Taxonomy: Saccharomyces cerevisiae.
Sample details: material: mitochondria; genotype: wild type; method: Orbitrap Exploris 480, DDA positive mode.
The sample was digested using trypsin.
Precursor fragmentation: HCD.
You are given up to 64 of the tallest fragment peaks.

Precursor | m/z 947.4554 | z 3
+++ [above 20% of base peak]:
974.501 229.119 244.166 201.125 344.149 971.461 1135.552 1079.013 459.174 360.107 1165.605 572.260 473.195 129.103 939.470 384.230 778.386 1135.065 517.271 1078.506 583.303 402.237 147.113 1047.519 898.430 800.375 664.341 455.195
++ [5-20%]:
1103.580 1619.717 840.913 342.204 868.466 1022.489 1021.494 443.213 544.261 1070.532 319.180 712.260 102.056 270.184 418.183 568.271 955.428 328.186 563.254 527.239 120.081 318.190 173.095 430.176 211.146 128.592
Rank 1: VEDDLLDVFNSSM(ox)EQKPVNFN(deam)GTPK (prob. 98%)
Theoretical neutral mass: 2839.3222 Da | Backbone bonds with an ion: 15 of 24 | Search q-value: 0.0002 | From protein: Small ribosomal subunit protein mS46 (RSM28, Q03430) | Location: 139-163 | Taxon: Saccharomyces cerevisiae
Ions assigned: 147.113 y1 +K, 244.166 y2 +P, 402.237 y4 +GT, 517.271 y5 +N(deam), 664.341 y6 +F, 778.386 y7 +N, 974.501 y9 +PV, 840.913 y15^2+, 971.461 y17^2+ +FN, 1078.506 y19^2+ +DV, 1135.065 y20^2+ +L, 229.119 b2 +VE, 344.149 b3 +D, 459.174 b4 +D, 572.260 b5 +L, 800.375 b7 +LD, 129.103 y1-H2O, 328.186 y3-NH3, 384.230 y4-H2O, 201.125 a2, 342.204 int. DLL, 360.107 int. EDD, 473.195 int. EDDL, 102.056 imm(E), 120.081 imm(F), 1079.013 y19^2+ isotope